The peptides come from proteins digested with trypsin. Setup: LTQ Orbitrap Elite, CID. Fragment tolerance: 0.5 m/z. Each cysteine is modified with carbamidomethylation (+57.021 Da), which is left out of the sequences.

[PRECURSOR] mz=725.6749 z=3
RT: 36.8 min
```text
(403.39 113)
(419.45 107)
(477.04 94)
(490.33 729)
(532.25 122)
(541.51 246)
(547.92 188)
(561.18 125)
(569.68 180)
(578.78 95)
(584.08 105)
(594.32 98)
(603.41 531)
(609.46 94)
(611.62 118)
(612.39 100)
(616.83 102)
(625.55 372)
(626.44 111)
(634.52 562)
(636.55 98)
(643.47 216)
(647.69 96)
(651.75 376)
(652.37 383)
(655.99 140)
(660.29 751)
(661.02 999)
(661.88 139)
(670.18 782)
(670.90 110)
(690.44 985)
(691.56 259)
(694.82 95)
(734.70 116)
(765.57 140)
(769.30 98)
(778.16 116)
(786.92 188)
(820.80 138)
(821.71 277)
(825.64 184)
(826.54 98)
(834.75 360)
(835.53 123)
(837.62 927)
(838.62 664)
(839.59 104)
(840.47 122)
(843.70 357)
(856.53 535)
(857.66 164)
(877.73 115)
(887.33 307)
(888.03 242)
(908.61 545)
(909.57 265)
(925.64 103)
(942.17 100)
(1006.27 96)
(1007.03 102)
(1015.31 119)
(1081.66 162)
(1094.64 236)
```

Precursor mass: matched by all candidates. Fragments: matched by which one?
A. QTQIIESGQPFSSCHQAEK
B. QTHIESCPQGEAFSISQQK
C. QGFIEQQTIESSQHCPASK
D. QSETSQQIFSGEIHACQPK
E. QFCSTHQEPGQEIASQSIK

Select B (QTHIESCPQGEAFSISQQK). b and y ion matches: 6 for A, 23 for B, 2 for C, 6 for D and 3 for E.

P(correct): 0.99
Peak assignments: y(3)+ at 403.39 | y(4)+ at 490.33 | y(5)+ at 603.41 | y(6)+ at 690.44 | y(7)+ at 837.62 | y(7)++ at 419.45 | y(8)+ at 908.61 | y(10)+ at 1094.64 | y(10)++ at 547.92 | y(12)++ at 660.29 | b(5)+ at 609.46 | b(7)+ at 856.53 | b(9)++ at 541.51 | b(11)++ at 634.52 | b(12)++ at 670.18 | b(14)++ at 786.92 | b(15)++ at 843.70 | b(16)++ at 887.33 | b(11)-H2O++ at 625.55 | b(17)-H2O++ at 942.17 | b(18)++ or y(18)-H2O++ at 1015.31 | y(6)+ iso1 at 691.56 | b(7)+ iso1 at 857.66 | y(8)+ iso1 at 909.57